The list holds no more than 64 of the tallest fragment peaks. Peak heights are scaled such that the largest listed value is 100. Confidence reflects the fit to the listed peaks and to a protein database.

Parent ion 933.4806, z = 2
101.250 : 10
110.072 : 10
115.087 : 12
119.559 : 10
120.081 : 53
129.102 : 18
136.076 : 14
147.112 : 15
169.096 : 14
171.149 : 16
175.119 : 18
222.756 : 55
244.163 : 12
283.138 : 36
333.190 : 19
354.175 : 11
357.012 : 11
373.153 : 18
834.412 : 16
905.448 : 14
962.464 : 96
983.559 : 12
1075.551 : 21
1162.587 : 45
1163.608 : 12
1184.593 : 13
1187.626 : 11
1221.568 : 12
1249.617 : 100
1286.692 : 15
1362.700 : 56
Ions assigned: 175.119: y1, 333.190: y3, 373.153: b4-H2O, 834.412: y7, 905.448: y8, 962.464: y9, 1075.551: y10, 1162.587: y11, 1249.617: y12, 1362.700: y13
Leading candidate: GMTTLLSSLGAQ(deam)C(cam)VIASR (very strong)
PTMs: deamidation on Q12 and carbamidomethylation on C13 | Elemental formula: C77H136N22O27S2 | Calculated monoisotopic mass: 1864.9387 Da | Intensity explained: 52% | Protein match: 2,4-dienoyl-CoA reductase [(3E)-enoyl-CoA-producing], mitochondrial (DECR1, Q16698) | Order not fixed by the main ion series: G1-L5, Q12-I15, A16-S17

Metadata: Sampled organism(s): Homo sapiens. Sample details: material: liver tissue; method: LC-MS/MS, Q Exactive HF. Proteins were cut into peptides with trypsin. Acquired with HCD fragmentation.